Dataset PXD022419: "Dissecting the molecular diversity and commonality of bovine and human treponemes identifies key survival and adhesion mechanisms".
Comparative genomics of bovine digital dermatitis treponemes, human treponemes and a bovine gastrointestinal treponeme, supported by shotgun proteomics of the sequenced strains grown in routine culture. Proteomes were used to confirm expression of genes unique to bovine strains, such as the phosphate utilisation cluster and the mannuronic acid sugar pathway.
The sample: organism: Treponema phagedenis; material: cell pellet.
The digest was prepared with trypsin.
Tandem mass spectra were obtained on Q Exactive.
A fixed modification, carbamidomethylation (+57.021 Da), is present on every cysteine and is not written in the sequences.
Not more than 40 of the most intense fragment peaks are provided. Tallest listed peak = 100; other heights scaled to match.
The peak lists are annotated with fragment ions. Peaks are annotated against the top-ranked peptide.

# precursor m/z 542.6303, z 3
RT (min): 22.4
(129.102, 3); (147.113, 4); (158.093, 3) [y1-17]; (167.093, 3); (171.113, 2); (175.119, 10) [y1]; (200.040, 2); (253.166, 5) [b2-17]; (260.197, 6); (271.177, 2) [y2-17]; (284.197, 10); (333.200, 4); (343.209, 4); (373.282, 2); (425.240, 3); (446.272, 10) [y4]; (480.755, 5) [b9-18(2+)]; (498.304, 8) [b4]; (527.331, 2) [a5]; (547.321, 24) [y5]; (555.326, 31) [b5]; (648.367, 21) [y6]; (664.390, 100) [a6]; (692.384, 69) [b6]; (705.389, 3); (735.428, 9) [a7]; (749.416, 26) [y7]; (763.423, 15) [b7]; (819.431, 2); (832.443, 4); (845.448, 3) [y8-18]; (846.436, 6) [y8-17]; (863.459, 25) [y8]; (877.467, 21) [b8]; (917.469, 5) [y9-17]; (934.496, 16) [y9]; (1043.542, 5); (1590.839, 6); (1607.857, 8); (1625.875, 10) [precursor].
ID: IRVEGHANTTTGTLR (high)
Molecular formula: C67H116N24O23 | Monoisotopic mass: 1624.8645 Da | Precursor mass error: +2.8 ppm | Matched intensity: 86% | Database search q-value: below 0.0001 | Observed mass: 1624.869 Da | Stretches of unproven order: I1-E4, G12-L14